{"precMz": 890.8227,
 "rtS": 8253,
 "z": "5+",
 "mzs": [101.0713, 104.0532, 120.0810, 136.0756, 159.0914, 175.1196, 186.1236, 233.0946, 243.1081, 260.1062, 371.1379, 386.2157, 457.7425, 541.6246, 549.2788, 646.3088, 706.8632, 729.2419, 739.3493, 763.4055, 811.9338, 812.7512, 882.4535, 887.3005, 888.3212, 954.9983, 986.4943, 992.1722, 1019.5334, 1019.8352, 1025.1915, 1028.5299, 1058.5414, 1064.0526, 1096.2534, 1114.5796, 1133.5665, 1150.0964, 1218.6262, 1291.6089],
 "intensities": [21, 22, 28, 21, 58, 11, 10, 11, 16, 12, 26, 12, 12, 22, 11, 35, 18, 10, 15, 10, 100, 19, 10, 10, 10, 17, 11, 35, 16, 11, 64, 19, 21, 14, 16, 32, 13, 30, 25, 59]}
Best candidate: EMQENDASMQNVVFDYLHATAFQGTPLAQAVEGPSENVRR
How sure: very likely
Also possible: none
Modified residues: none; Formula: C190H293N55O65S2; Calculated mass: 4449.0754 Da; Precursor mass error: +0.4 ppm; From protein: Cytochrome b-c1 complex subunit 1, mitochondrial (Uqcrc1, Q9CZ13); Precursor neutral mass: 4449.077 Da
Peak assignments:
- y1 +R, 175.1196
- y8²⁺, 457.7425
- y13²⁺, 706.8632
- y14²⁺ +L, 763.4055
- y15²⁺ +P, 811.9338
- y15³⁺, 541.6246
- y18²⁺ +QGT, 954.9983
- y19²⁺ +F, 1028.5299
- y20²⁺ +A, 1064.0526
- y21²⁺ +T, 1114.5796
- y22²⁺ +A, 1150.0964
- y23²⁺ +H, 1218.6262
- y23³⁺, 812.7512
- y27³⁺, 992.1722
- y28³⁺ +V, 1025.1915
- y17-NH3²⁺, 882.4535
- y19-H2O²⁺, 1019.5334
- b3-H2O, 371.1379
- b6-H2O, 729.2419
- a2, 233.0946
- internal QN, 243.1081
- internal MQ, 260.1062
- immonium Q, 101.0713
- immonium M, 104.0532
- immonium F, 120.0810
- immonium Y, 136.0756

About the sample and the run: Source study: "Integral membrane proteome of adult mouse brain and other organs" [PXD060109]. Biological source: Mus musculus. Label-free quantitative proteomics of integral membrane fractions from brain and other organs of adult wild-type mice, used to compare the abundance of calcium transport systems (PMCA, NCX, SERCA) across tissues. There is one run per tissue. Experimental condition: genotype: wild type; material: kidney; extract: integral membrane fraction (carbonate-extracted); time: adult. The protease used was trypsin.